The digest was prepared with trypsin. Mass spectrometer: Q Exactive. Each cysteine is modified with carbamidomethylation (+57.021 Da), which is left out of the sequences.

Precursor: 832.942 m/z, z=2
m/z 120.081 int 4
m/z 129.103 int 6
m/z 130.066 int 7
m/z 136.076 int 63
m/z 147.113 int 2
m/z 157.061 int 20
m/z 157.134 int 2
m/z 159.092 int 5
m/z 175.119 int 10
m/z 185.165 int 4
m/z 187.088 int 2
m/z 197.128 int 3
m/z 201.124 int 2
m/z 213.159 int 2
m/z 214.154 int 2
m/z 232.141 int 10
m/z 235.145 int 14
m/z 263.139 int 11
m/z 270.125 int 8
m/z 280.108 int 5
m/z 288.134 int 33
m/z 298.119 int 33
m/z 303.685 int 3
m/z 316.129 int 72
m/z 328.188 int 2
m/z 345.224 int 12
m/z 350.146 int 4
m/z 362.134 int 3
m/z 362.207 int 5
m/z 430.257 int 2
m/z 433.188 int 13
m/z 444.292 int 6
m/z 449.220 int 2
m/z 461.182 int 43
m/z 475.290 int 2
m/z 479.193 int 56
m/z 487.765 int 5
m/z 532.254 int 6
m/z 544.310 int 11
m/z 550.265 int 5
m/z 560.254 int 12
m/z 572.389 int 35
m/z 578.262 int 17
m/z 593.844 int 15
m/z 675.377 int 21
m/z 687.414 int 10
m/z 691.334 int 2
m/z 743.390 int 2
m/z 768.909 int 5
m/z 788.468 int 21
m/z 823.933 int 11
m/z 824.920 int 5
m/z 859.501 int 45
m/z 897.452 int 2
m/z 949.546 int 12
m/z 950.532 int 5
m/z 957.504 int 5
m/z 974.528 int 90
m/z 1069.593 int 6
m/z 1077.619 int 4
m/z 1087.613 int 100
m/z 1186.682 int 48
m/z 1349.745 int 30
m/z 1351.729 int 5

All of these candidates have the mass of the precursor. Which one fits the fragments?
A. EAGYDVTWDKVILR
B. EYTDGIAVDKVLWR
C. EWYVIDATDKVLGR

The answer is C, EWYVIDATDKVLGR.

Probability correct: 0.99
Assignments:
1087.61 y10
974.53 y9
316.13 b2
136.08 Imm-Y
479.19 b3
1186.68 y11
859.50 y8
461.18 b3-H2O
572.39 y5
288.13 a2
298.12 b2-H2O
1349.75 y12
788.47 y7
675.38 y12 2+
578.26 b4
593.84 y11 2+
235.15 int YV-CO
560.25 b4-H2O
345.22 y3
544.31 y10 2+
263.14 int YV
823.93 prec-H2O 2+
232.14 y2
175.12 y1
687.41 y6
444.29 y4
1069.59 y10-H2O
550.27 a4
957.50 y9-NH3
159.09 Imm-W
487.77 y9 2+
185.17 int VI-CO
213.16 int VI
328.19 int VID
430.26 y8 2+
449.22 int WYV